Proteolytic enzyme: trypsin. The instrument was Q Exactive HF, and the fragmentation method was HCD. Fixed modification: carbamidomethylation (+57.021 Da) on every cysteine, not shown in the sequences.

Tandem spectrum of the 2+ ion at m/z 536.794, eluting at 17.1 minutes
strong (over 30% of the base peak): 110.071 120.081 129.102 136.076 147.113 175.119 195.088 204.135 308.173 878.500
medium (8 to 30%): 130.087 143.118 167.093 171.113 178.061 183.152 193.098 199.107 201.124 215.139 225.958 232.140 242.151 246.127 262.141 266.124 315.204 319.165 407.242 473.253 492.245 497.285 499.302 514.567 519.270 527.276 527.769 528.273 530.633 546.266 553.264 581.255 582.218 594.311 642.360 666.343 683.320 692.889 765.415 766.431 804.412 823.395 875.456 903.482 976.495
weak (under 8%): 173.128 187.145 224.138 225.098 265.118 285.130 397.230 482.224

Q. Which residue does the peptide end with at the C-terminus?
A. Lysine, symbol K.

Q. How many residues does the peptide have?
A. Residue count: 10.

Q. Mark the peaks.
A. 195.088 [b2+], 110.071 [imm. H], 129.102 [y1-H2O+], 136.076 [imm. Y], 204.135 [y2+], 147.113 [y1+], 878.500 [y8+], 308.173 [b3+], 765.415 [y7+], 130.087 [y1-NH3+], 666.343 [y6+], 553.264 [y5+], 167.093 [a2+], 407.242 [b4+], 528.273 [precursor-NH3++], 319.165 [y3+], 482.224 [y4+]

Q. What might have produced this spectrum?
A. GHLVLAYDGK [very strong]

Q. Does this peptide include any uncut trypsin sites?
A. It has none.